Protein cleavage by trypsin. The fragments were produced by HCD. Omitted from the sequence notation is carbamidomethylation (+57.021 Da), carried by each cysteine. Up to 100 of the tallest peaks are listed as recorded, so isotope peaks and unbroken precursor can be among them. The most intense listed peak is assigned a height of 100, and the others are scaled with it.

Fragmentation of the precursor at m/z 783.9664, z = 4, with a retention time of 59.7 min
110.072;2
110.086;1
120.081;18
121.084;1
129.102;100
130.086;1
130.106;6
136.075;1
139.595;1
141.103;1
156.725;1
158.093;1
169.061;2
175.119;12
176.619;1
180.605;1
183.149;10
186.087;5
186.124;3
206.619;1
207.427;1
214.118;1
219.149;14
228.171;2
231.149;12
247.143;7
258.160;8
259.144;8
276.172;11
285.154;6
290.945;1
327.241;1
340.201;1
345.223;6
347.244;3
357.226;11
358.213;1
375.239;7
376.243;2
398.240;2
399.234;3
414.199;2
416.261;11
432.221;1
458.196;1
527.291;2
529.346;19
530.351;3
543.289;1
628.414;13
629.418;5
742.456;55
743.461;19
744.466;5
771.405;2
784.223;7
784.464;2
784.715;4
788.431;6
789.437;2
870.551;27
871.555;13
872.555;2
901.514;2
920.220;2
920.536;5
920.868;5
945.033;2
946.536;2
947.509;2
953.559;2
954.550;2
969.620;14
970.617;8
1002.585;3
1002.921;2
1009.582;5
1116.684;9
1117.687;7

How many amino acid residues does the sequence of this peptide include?
The peptide has 28 residues.

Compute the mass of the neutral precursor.
The value is 3131.836 Da, the product of (m/z − 1.00728) and 4.

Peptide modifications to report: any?
None to report.

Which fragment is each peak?
y1 = 175.119 | y3 = 345.223 | y4 = 416.261 | y5 = 529.346 | y6 = 628.414 | y7 = 742.456 | y8 = 870.551 | y9 = 969.620 | y10 = 1116.684 | y25+++ = 920.220 | b2 = 276.172 | b3 = 375.239 | b7 = 788.431 | b8 = 901.514 | b17++ = 945.033 | y1-NH3 = 158.093 | y4-NH3 = 399.234 | b2-H2O = 258.160 | b2-NH3 = 259.144 | b3-H2O = 357.226 | b3-NH3 = 358.213 | b5-NH3 = 543.289 | b7-NH3 = 771.405 | a3 = 347.244 | internal GQ = 186.087 | internal NV-CO = 186.124 | internal NV = 214.118 | internal FV-CO = 219.149 | internal VK = 228.171 | internal FV = 247.143 | internal VGQ = 285.154 | internal VGQL = 398.240 | internal GQLD = 414.199 | internal FVGQ = 432.221 | immonium F = 120.081 | immonium F iso1 = 121.084 | b3 iso1 = 376.243 | y5 iso1 = 530.351 | y6 iso1 = 629.418 | y7 iso1 = 743.461 | y7 iso2 = 744.466 | b7 iso1 = 789.437 | y8 iso1 = 871.555 | y8 iso2 = 872.555 | y9 iso1 = 970.617 | y10 iso1 = 1117.687

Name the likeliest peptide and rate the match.
  KFVGQLDISIARLKTSMKFVKNVIAGIR - confident, 99%

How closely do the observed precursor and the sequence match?
The calculated m/z comes out at 783.9665, for an error of -0.1 ppm.